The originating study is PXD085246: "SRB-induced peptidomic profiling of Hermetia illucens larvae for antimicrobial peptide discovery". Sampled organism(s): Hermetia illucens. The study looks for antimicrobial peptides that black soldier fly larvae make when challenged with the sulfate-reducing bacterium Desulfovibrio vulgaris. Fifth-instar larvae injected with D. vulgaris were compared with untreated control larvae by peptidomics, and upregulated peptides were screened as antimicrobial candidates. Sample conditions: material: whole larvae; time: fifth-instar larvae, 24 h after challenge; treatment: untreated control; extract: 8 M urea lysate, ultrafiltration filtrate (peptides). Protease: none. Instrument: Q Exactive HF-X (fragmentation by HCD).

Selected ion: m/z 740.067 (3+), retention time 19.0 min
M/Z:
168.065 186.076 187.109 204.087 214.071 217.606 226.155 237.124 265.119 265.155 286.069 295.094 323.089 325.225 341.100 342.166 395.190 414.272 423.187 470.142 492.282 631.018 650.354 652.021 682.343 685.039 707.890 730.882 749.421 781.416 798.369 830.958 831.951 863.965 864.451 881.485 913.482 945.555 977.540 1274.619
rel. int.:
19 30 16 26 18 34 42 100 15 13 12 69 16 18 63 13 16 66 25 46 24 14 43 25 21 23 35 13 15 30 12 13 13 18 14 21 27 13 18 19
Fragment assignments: 265.155 -> y2, 863.965 -> y15^2+, 977.540 -> y17^2+, 265.119 -> b2, 492.282 -> b4, 913.482 -> b16^2+, 682.343 -> b12-NH3^2+, 781.416 -> b14-H2O^2+, 237.124 -> a2
Matches:
1. TYKVNVHSDKAHKAM(ox)VKVF [uncertain]
Precursor neutral mass: 2217.179 Da